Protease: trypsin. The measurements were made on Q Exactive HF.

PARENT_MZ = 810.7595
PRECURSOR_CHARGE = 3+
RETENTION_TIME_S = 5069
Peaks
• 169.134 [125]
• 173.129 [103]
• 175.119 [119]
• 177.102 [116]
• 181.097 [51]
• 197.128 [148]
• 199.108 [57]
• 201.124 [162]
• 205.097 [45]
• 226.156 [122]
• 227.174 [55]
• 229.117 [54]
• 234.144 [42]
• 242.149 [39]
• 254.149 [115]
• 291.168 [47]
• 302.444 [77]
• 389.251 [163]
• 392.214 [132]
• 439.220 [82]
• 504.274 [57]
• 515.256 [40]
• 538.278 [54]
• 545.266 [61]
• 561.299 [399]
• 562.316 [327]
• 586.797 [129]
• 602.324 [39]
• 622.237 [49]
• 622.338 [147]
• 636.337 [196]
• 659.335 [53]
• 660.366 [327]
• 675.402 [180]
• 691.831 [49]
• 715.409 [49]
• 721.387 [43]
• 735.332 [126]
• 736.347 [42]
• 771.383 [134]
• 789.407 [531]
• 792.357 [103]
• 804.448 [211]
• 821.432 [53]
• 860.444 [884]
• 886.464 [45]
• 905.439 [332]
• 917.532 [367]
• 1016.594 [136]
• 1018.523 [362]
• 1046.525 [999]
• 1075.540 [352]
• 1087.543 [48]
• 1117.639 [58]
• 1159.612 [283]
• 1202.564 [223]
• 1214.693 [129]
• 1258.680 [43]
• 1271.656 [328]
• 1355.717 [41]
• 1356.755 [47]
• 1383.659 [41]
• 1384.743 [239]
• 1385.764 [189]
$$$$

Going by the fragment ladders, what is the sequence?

With a charge of 3+, the precursor at m/z 810.7595 amounts to 2429.257 Da as a neutral molecule.

y-ion series, C-terminus onward, starting at 19.018 (water plus a proton):
y1 175.119: +156.101 = R
y3 389.251: +214.132 = a gap that could be L/I + T
y4 504.274: +115.023 = D
y5 561.299: +57.025 = G
y6 660.366: +99.067 = V
y7 789.407: +129.041 = E
y8 860.444: +71.037 = A
y9 1046.525: +186.081 = W
y10 1159.612: +113.087 = L/I
y11 1258.680: +99.068 = V
y12 1355.717: +97.037 = P
Going from the last y ion to the whole peptide (MH+): 1074.55 = an unassigned stretch

From a start of one proton (1.007), the b ions read from the N-terminal end:
b ion 622.237: +621.230 = an unassigned stretch
b ion 735.332: +113.095 = L/I
b ion 792.357: +57.025 = G
b ion 905.439: +113.082 = L/I
b ion 1018.523: +113.084 = L/I
b ion 1075.540: +57.017 = G
b ion 1271.656: +196.116 = a gap that could be P + V
b ion 1384.743: +113.087 = L/I

These steps get as far as [621.230 Da]LGLLGPVLWAEVGD[214.132 Da]R, leaving the gaps open. L stands for leucine or isoleucine, which have the same mass.

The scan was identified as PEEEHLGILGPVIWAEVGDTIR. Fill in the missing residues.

621.230: PEEEH, 621.239 by calculation
214.132: TI, 214.132 by calculation
Peptide mass: 2429.259 Da (calculated).

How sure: high, 99%
Peak labels:
  169.134 int PV-CO
  175.119 y1
  197.128 int PV
  199.108 a2
  201.124 int EV-CO
  227.174 int IL
  229.117 int EV
  254.149 int GPV
  389.251 y3
  504.274 y4
  515.256 y9-NH3 2+
  538.278 b10 2+
  561.299 y5
  586.797 b11 2+
  622.237 b5
  636.337 b12 2+
  660.366 y6
  735.332 b6
  789.407 y7
  792.357 b7
  821.432 b15 2+
  860.444 y8
  905.439 b8
  1018.523 b9
  1046.525 y9
  1075.540 b10
  1159.612 y10
  1258.680 y11
  1271.656 b12
  1355.717 y12
  1356.755 a13
  1384.743 b13